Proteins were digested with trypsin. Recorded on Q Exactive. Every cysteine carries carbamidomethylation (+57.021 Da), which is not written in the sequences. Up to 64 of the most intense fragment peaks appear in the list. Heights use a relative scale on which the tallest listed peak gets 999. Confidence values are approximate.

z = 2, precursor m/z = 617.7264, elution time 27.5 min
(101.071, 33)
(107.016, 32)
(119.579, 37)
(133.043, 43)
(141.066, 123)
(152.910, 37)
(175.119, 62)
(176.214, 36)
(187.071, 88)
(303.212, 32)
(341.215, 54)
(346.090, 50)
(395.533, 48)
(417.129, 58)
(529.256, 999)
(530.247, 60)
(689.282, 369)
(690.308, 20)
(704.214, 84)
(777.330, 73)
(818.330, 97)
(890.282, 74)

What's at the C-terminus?
Arginine [R].

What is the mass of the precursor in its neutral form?
Result 1233.438 Da; calc: (m/z − 1.00728) × 2.

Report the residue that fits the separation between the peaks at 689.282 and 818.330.
Peak-to-peak difference 129.048; matches glutamate (E), residue mass 129.043.

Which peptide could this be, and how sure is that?
1) ADDDECPPCR 99%

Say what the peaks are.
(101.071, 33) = ?
(107.016, 32) = ?
(119.579, 37) = ?
(133.043, 43) = C(cam) immonium
(141.066, 123) = ?
(152.910, 37) = ?
(175.119, 62) = y1
(176.214, 36) = ?
(187.071, 88) = b2
(303.212, 32) = ?
(341.215, 54) = ?
(346.090, 50) = internal-DDD
(395.533, 48) = ?
(417.129, 58) = b4
(529.256, 999) = y4
(530.247, 60) = ?
(689.282, 369) = y5
(690.308, 20) = ?
(704.214, 84) = ?
(777.330, 73) = ?
(818.330, 97) = y6
(890.282, 74) = ?

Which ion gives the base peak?
That's y4 at m/z 529.256, in other words the last 4 residues (PPCR), charge 1+.